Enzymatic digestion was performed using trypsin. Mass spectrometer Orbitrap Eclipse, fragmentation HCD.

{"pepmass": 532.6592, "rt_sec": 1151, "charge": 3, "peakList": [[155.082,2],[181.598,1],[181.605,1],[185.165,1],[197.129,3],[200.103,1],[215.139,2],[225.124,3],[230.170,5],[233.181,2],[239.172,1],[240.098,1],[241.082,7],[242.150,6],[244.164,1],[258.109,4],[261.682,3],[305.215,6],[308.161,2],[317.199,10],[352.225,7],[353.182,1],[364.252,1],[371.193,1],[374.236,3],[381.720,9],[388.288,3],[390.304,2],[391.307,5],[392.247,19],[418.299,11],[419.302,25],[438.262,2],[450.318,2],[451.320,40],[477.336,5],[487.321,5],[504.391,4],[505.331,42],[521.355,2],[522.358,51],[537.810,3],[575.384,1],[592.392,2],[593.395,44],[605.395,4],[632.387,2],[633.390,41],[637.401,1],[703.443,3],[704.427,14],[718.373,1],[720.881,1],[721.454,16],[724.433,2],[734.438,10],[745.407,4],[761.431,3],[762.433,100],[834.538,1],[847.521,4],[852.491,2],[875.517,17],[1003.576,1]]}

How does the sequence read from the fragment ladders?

In neutral form, the 3+ precursor at m/z 532.6592 has a mass of 1594.956 Da.

The y ladder begins at 19.018 (water plus a proton) and is read from the C-terminus:
y1 451.320: +432.302 = K(+304.21)
y2 522.358: +71.038 = A
y3 593.395: +71.037 = A
y4 721.454: +128.059 = Q
y5 834.538: +113.084 = L/I
Going from the last y ion to the whole peptide (MH+): 761.43 = an unresolved gap

b series, N-terminal end first, starting from the mass of a proton (1.007):
b1 392.247: +391.240 = S with the terminal +304.21
b2 505.331: +113.084 = L/I
b3 633.390: +128.059 = Q
b4 762.433: +129.043 = E
b5 875.517: +113.084 = L/I
b6 1003.576: +128.059 = Q
From: last b ion; to: whole peptide (MH+ - H2O); difference: 574.38 = an unresolved gap

Assigned peptide (tmtpro)-SIQELQAAK(tmtpro), theoretical mass 1594.954 Da. The mass differences alone cannot distinguish L from I.

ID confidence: very strong, 99%
Interpreted peaks: 451.320 y1 | 522.358 y2 | 261.682 y2^2 | 593.395 y3 | 721.454 y4 | 834.538 y5 | 392.247 b1 | 505.331 b2 | 633.390 b3 | 762.433 b4 | 875.517 b5 | 1003.576 b6 | 575.384 y3-H2O | 703.443 y4-H2O | 704.427 y4-NH3 | 537.810 y7-NH3^2 | 487.321 b2-H2O | 745.407 b4-NH3 | 364.252 a1 | 477.336 a2 | 605.395 a3 | 734.438 a4 | 847.521 a5 | 200.103 QA internal | 240.098 QE-H2O internal | 242.150 IQ internal | 258.109 QE internal | 353.182 IQE-H2O internal | 371.193 IQE internal | 305.215 whole tag